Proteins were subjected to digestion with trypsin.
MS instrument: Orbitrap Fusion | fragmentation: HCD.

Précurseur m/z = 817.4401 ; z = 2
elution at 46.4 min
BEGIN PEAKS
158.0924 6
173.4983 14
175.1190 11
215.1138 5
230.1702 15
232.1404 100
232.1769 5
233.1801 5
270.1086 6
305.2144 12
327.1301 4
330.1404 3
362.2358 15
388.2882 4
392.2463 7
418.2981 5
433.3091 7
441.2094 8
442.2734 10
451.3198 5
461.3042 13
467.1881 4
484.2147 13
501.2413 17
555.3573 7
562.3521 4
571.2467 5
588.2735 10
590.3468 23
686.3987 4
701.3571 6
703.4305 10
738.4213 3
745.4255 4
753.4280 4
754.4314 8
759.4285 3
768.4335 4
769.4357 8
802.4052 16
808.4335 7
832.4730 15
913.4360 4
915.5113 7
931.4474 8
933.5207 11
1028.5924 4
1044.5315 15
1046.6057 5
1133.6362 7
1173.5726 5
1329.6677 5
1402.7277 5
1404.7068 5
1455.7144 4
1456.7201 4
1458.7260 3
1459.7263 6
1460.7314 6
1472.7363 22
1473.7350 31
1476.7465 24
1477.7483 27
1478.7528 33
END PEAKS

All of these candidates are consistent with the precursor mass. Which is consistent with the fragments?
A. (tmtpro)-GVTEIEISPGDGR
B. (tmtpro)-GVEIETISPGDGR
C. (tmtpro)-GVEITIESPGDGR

B. Count the b and y ions that match: 13 for A, 18 for B and 14 for C.

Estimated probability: 99%
Peak assignments: 175.1190 = y1 | 232.1404 = y2 | 501.2413 = y5 | 588.2735 = y6 | 701.3571 = y7 | 802.4052 = y8 | 931.4474 = y9 | 1044.5315 = y10 | 1173.5726 = y11 | 362.2358 = b1 | 461.3042 = b2 | 590.3468 = b3 | 703.4305 = b4 | 832.4730 = b5 | 933.5207 = b6 | 1046.6057 = b7 | 1133.6362 = b8 | 1402.7277 = b11 | 158.0924 = y1-NH3 | 215.1138 = y2-NH3 | 330.1404 = y3-NH3 | 484.2147 = y5-NH3 | 571.2467 = y6-NH3 | 913.4360 = y9-H2O | 915.5113 = b6-H2O | 1028.5924 = b7-H2O | 433.3091 = a2 | 562.3521 = a3 | 808.4335 = parent-H2O 2+ | 270.1086 = internal-PGD | 327.1301 = internal-PGDG | 305.2144 = whole tag